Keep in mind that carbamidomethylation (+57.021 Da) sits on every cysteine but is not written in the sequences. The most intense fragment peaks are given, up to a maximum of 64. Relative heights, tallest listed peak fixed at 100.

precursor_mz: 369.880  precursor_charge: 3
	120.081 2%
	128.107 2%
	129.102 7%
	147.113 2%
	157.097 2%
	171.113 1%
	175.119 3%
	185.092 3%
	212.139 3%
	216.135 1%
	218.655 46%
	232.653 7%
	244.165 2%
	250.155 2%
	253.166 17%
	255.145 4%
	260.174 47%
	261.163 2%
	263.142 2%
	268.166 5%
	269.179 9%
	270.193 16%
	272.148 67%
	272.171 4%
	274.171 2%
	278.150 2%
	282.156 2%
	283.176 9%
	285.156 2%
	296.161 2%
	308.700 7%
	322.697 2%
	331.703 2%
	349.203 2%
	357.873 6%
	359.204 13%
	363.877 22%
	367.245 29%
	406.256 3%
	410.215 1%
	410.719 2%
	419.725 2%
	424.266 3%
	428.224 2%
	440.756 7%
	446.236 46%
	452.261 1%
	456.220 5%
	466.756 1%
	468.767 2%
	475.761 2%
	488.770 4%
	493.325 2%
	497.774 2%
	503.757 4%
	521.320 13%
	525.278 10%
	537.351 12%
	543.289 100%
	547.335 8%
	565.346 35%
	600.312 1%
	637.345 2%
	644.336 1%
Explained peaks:
175.119,y1
272.171,y2
359.204,y3
446.236,y4
543.289,y5
272.148,y5^2
644.336,y6
419.725,y8^2
497.774,y9^2
270.193,b2
367.245,b3
232.653,b4^2
565.346,b5
283.176,b5^2
331.703,b6^2
255.145,y2-NH3
428.224,y4-H2O
525.278,y5-H2O
263.142,y5-H2O^2
410.719,y8-H2O^2
488.770,y9-H2O^2
253.166,b2-NH3
547.335,b5-H2O
274.171,b5-H2O^2
322.697,b6-H2O^2
537.351,a5
363.877,precursor-H2O^3
157.097,internal PS-CO
185.092,internal PS
278.150,internal PPT-H2O
296.161,internal PPT
452.261,internal RPPT
Assignment: LRPPTPSSPR
Reliability: 99%
Other possibilities: none found
Formula: C48H82N16O14
Monoisotopic mass: 1106.6196 Da
Order not fixed by the main ion series: none

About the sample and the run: Recorded for this sample: run type: standard. Precursors were fragmented using HCD. Material: synthetic peptides.